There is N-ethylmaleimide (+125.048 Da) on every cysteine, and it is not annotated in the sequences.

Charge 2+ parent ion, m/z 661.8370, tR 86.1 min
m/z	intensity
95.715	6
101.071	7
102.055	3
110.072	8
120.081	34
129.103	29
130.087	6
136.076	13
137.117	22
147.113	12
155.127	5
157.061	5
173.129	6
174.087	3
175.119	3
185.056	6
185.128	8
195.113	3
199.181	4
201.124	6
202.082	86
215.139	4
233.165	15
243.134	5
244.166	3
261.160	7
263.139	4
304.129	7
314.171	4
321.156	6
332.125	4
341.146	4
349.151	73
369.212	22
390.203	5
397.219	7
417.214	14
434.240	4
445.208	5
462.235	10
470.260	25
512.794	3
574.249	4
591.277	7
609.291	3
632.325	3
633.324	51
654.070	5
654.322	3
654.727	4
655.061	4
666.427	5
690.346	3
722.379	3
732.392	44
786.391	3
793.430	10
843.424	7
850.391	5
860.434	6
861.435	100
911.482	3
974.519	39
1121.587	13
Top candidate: SNFIEVYTPSR[Label:13C(6)15N(4)]
Confidence: 0.99
Modified residues: a heavy SILAC label on R11
Theoretical neutral mass: 1321.6542 Da
Error: +4.0 ppm
Bond coverage: 8 of 10
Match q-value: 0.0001
Measured neutral mass: 1321.659 Da
What each peak is: [(185.128, "y1"), (369.212, "y3"), (470.260, "y4"), (633.324, "y5"), (732.392, "y6"), (861.435, "y7"), (974.519, "y8"), (1121.587, "y9"), (202.082, "b2"), (349.151, "b3"), (462.235, "b4"), (591.277, "b5"), (690.346, "b6"), (843.424, "y7-18"), (185.056, "b2-17"), (332.125, "b3-17"), (445.208, "b4-17"), (574.249, "b5-17"), (174.087, "a2"), (321.156, "a3"), (434.240, "a4"), (215.139, "int(IE-28)"), (233.165, "int(FI-28)"), (243.134, "int(IE)"), (261.160, "int(FI)"), (263.139, "int(VY)"), (390.203, "int(FIE)"), (102.055, "imm(E)"), (120.081, "imm(F)"), (136.076, "imm(Y)")]

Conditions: Sample organism: Drosophila melanogaster. Digestion enzyme: trypsin. For these measurements the instrument was Q Exactive Plus and fragmentation was done by HCD.